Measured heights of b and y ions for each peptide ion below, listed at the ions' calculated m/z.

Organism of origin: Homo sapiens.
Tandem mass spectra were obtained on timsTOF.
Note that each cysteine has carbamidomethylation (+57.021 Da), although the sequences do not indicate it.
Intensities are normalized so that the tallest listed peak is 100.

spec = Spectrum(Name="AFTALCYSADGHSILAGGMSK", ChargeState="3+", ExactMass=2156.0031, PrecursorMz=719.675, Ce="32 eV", mz=np.array([320.160, 479.228, 500.766, 504.282, 622.309, 663.349, 665.825, 747.356, 747.838, 776.433, 827.372, 827.376, 863.466, 883.914, 914.408, 919.432, 969.956, 1000.524, 1243.610, 1330.642]), y=np.array([43, 59, 51, 63, 36, 39, 55, 83, 38, 21, 80, 87, 52, 61, 20, 62, 100, 22, 32, 39]), ann=["b3", "y5", "y10²⁺", "b5", "y13²⁺", "y7", "y14²⁺", "y15²⁺", "b14²⁺", "y8", "y16²⁺", "b7", "y9", "y17²⁺", "b8", "y18²⁺", "y19²⁺", "y10", "y13", "y14"])

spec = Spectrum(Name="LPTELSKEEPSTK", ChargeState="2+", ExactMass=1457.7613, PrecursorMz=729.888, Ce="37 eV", mz=np.array([312.192, 335.193, 432.245, 441.234, 554.318, 561.288, 641.350, 690.330, 818.425, 898.488, 905.457, 1018.542, 1027.531, 1248.632, 1345.685]), y=np.array([50, 62, 57, 50, 39, 46, 16, 100, 66, 37, 64, 42, 17, 43, 10]), ann=["b3", "y3", "y4", "b4", "b5", "y5", "b6", "y6", "y7", "b8", "y8", "y9", "b9", "y11", "y12"])

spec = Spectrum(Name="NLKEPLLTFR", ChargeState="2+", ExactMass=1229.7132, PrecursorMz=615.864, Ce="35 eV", mz=np.array([322.187, 356.229, 423.235, 485.272, 536.319, 649.403, 695.409, 746.456, 808.493, 875.499, 1003.594, 1116.678]), y=np.array([21, 23, 30, 30, 25, 14, 35, 100, 21, 42, 37, 13]), ann=["y2", "b3", "y3", "b4", "y4", "y5", "b6", "y6", "b7", "y7", "y8", "y9"])

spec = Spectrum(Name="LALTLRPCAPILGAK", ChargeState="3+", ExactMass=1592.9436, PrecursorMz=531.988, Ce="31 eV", mz=np.array([185.128, 275.171, 388.255, 463.760, 501.340, 541.811, 598.353, 598.392, 648.876, 705.419, 740.937, 926.513, 996.566, 1093.619]), y=np.array([51, 36, 26, 11, 20, 29, 29, 4, 28, 55, 100, 33, 4, 14]), ann=["b2", "y3", "y4", "y9²⁺", "y5", "y10²⁺", "y11²⁺", "y6", "y12²⁺", "y13²⁺", "y14²⁺", "y9", "b9", "b10"])